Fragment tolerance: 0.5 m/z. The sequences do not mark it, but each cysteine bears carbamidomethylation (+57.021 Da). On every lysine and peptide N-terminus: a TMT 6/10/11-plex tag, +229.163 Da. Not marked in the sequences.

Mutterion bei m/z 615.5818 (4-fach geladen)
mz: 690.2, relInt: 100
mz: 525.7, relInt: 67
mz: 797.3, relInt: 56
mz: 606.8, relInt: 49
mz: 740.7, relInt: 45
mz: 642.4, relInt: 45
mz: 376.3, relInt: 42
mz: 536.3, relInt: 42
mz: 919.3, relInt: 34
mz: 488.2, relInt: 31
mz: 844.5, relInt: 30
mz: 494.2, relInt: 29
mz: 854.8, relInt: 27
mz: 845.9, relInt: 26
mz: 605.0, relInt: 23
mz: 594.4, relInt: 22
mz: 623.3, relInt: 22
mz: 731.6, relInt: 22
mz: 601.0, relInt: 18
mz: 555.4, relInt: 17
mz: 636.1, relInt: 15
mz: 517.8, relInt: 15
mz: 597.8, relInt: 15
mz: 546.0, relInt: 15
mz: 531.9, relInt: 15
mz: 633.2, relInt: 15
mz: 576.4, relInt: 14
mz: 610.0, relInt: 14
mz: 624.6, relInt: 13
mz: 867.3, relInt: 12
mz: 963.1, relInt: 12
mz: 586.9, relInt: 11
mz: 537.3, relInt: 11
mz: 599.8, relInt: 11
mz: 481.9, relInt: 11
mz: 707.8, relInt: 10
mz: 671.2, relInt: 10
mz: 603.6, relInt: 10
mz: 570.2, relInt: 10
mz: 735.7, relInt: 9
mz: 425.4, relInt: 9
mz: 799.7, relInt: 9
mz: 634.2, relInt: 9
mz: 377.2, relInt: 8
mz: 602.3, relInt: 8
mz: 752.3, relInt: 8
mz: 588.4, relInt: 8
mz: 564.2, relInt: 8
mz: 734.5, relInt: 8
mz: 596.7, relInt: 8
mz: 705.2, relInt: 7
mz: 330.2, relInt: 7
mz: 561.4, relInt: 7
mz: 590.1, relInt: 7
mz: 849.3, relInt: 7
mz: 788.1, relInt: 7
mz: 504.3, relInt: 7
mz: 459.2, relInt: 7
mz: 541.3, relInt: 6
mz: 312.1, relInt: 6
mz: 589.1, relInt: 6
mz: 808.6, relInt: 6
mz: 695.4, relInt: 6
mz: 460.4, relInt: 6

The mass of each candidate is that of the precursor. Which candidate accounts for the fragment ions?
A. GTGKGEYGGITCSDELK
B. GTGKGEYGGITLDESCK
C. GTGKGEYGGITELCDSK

Answer B: GTGKGEYGGITLDESCK.

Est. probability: 0.99
Annotated peaks:
- 690.2: b10²⁺
- 797.3: b12²⁺
- 740.7: b11²⁺
- 376.3: y1
- 536.3: y2
- 919.3: b14²⁺
- 854.8: b13²⁺
- 605.0: b8²⁺
- 623.3: y3
- 731.6: b11-H2O²⁺
- 597.8: y8²⁺
- 576.4: b7²⁺
- 867.3: y5
- 537.3: y2 iso1
- 377.2: y1 iso1
- 752.3: y4
- 734.5: y4-H2O
- 849.3: y5-H2O
- 788.1: b12-H2O²⁺
- 541.3: y7²⁺
- 312.1: y3²⁺